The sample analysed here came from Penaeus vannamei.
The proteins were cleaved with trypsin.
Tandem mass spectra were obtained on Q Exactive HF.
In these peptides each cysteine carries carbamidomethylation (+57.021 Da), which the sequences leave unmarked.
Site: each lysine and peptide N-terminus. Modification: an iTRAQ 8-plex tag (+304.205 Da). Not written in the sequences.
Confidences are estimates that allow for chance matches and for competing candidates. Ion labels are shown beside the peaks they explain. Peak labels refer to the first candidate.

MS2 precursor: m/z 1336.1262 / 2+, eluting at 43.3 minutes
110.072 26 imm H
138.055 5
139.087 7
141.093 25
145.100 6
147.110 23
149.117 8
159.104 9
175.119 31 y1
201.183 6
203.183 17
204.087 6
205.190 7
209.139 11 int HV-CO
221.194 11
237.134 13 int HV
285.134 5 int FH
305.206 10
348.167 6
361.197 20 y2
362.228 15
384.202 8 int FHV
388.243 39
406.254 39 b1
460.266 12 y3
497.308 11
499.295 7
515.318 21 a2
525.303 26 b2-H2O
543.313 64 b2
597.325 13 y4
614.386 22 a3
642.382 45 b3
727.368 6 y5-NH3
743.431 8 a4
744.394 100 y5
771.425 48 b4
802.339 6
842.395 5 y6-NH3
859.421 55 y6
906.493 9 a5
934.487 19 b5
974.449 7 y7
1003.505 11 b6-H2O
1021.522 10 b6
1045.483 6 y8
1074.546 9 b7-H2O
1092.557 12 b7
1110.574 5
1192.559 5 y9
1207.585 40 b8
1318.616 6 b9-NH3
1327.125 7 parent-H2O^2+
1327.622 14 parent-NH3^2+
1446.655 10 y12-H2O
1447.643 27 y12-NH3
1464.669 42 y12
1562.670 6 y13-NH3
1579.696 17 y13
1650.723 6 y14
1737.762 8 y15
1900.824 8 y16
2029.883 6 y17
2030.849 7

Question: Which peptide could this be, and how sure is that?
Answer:
* THVEYSAN(deam)QGSFADDFHVWR, probability 0.99

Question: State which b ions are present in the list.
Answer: b1, b2, b3, b4, b5, b6, b7 and b8.

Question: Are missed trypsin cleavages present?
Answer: Count: 0.

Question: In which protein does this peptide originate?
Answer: Beta-1,3-glucan binding protein (C7M84_006199, A0A423TFV7), residues 249 to 268; number of other genes with the same peptide: 2.